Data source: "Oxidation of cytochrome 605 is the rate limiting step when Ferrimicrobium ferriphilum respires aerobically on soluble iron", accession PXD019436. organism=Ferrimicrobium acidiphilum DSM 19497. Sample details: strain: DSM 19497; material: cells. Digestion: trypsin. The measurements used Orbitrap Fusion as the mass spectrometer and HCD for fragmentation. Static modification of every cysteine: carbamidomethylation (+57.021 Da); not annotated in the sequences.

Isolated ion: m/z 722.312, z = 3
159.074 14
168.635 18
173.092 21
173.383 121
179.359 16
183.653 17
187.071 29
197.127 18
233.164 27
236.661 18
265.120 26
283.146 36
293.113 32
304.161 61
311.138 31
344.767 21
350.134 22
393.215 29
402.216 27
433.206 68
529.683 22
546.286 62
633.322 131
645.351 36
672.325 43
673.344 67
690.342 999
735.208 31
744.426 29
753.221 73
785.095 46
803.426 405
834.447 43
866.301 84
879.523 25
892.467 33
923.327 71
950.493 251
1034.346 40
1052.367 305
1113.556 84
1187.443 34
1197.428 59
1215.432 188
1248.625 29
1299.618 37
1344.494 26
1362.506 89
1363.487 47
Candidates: {"YEDDDDIGEYFLGSIEER": "99%"}
Calculated mass: 2163.9120 Da
Matched intensity: 83%
Backbone bonds with an ion: 12 of 17
Species: Ferrimicrobium acidiphilum
Order not shown by the fragments: Y1-E2, E17-R18
Peak labels: y6 = 690.342; y7 = 803.426; b9 = 1052.367; y8 = 950.493; b10 = 1215.432; y5 = 633.322; b11 = 1362.506; b7 = 866.301; y9 = 1113.556; b6 = 753.221; b8 = 923.327; y3 = 433.206; y4 = 546.286; y2 = 304.161; b10-H2O = 1197.428; y6-H2O = 672.325; y11 = 1299.618; internal-YF-CO = 283.146; a10 = 1187.443; b2 = 293.113; b6-H2O = 735.208; internal-YF = 311.138; y7-H2O++ = 393.215; internal-GE = 187.071; y7++ = 402.216; b11-H2O = 1344.494; a2 = 265.120; internal-GEY = 350.134